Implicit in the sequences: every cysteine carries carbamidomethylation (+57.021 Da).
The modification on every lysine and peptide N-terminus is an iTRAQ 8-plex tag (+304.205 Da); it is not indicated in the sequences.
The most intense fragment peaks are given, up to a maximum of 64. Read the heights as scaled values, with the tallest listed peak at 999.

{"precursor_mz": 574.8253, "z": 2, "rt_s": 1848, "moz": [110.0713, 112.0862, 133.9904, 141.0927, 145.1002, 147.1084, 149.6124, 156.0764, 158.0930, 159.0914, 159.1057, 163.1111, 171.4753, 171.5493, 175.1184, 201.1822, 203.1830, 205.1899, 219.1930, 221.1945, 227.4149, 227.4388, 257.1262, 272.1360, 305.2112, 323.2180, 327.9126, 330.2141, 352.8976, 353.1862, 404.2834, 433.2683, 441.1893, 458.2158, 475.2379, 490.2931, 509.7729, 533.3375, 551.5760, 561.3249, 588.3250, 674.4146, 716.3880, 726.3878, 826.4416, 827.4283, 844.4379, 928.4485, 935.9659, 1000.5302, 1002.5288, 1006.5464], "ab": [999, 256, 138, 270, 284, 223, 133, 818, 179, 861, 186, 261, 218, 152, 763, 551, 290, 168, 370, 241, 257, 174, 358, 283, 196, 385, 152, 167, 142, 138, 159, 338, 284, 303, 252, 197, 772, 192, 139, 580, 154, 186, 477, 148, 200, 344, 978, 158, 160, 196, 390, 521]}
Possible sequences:
* QGALWNR (fairly high)
Elemental formula: C44[13C]7H81N16[15N]O13; Matched intensity: 31%; Cleavages seen: 5 of 6; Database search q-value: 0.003; Stretches of unproven order: W5-N6
Matched peaks:
112.0862 immonium R-NH3
158.0930 y_1-NH3
159.0914 immonium W
175.1184 y_1
272.1360 y_2-NH3
305.2112 intact tag
433.2683 b_1
458.2158 y_3-NH3
475.2379 y_3
490.2931 b_2
533.3375 a_3
561.3249 b_3
588.3250 y_4
674.4146 b_4
716.3880 y_6

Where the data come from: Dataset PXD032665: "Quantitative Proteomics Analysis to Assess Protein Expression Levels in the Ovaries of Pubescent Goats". The sample was obtained from Capra hircus. Sample conditions: strain: Anhui white goat; material: ovary; itraq mix: prepubertal and pubertal ovaries. The protease used was trypsin. Spectrometer: Q Exactive HF.